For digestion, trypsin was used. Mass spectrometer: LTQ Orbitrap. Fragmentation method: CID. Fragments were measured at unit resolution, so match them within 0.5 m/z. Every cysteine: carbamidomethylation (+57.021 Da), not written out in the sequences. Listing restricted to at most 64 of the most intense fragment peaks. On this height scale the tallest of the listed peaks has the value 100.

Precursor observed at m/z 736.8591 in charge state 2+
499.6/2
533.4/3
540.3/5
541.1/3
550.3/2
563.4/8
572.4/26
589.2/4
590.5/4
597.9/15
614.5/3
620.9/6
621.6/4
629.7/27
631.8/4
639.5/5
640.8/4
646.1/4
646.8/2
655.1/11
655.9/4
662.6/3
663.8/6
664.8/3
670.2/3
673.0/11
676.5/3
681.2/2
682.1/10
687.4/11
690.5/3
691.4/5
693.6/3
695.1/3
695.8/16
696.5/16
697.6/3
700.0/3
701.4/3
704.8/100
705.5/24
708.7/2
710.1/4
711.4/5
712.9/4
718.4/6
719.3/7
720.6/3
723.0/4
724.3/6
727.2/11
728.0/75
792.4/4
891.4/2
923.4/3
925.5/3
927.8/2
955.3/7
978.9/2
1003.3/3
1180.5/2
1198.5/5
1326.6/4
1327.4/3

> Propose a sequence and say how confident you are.
1. VDDTSYNKQM[+15.9949]KK - 0.99

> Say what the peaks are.
533.4: y4-NH3
550.3: y4
572.4: y9++
629.7: y10++
681.2: b6
687.4: y11++
728.0: precursor-H2O++
792.4: y6
923.4: b8
1180.5: b10-H2O
1198.5: b10
1326.6: b11
1327.4: b11 isotope

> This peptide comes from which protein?
Lipoprotein, FMN-binding protein (lp_1070, F9UMN8), residues 105 to 116.